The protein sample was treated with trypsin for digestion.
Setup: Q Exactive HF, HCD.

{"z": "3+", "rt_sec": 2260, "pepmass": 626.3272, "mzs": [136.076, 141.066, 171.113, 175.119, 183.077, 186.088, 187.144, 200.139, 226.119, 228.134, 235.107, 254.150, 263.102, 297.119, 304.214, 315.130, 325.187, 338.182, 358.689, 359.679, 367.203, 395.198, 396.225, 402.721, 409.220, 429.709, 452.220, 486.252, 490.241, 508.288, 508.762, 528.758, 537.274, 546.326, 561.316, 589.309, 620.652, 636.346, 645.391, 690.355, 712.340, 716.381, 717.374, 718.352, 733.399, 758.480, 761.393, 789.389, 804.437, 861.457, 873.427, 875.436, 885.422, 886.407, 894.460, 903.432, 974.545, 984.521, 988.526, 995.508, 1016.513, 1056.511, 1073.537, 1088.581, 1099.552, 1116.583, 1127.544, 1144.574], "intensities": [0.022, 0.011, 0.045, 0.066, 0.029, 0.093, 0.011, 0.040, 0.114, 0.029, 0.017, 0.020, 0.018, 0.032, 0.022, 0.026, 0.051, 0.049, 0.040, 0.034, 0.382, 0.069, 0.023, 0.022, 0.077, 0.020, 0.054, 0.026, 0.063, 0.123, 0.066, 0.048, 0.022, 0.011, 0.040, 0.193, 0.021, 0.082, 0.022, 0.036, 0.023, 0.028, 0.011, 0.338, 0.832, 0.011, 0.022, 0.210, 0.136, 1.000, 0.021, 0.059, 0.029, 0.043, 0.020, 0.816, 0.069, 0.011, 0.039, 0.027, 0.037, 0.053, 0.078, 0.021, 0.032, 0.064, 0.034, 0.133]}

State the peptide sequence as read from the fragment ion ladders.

Charge 3+ and m/z 626.3272 put the neutral mass of the precursor at 1875.960 Da.

The y ions, taken from the C-terminus, build up from water plus a proton (19.018):
y1 175.119: +156.101 = R
y2 338.182: +163.063 = Y
y3 409.220: +71.038 = A
y4 508.288: +99.068 = V
y5 636.346: +128.058 = Q
y6 733.399: +97.053 = P
y7 804.437: +71.038 = A
y8 861.457: +57.020 = G
y9 974.545: +113.088 = L/I
y10 1088.581: +114.036 = N
The last y ion falls 788.39 short of MH+, which corresponds to a stretch of undetermined residues

Take a proton (1.007) as the start and read the b series from the N-terminus:
b ion 490.241: +489.234 = a stretch of undetermined residues
b ion 589.309: +99.068 = V
b ion 718.352: +129.043 = E
b ion 789.389: +71.037 = A
b ion 903.432: +114.043 = N
b ion 1016.513: +113.081 = L/I
b ion 1073.537: +57.024 = G
b ion 1144.574: +71.037 = A

Combined: <gap 489.234>VEANLGAPQVAYR. These steps give only the mass of each gap. Each L may be isoleucine.

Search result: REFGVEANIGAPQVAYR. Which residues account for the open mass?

489.234 Da is REFG, whose residues add up to 489.234.
Its calculated mass is 1875.959 Da, and the precursor gives 1875.960.

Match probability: 99%
What each peak is:
175.119  y1
338.182  y2
409.220  y3
508.288  y4
636.346  y5
733.399  y6
367.203  y6++
804.437  y7
402.721  y7++
861.457  y8
974.545  y9
1088.581  y10
490.241  b4
589.309  b5
718.352  b6
359.679  b6++
789.389  b7
395.198  b7++
903.432  b8
452.220  b8++
1016.513  b9
508.762  b9++
1073.537  b10
537.274  b10++
1144.574  b11
358.689  y6-NH3++
885.422  b8-H2O
886.407  b8-NH3
1056.511  b10-NH3
528.758  b10-NH3++
1127.544  b11-NH3
761.393  b15-H2O++
561.316  a5
690.355  a6
875.436  a8
988.526  a9
1116.583  a11
620.652  parent-NH3+++
171.113  int IG
186.088  int AN
200.139  int NI-CO
226.119  int PQ
228.134  int NI
235.107  int AY
297.119  int EAN-H2O
315.130  int EAN
325.187  int PQV
396.225  int APQV
136.076  Imm-Y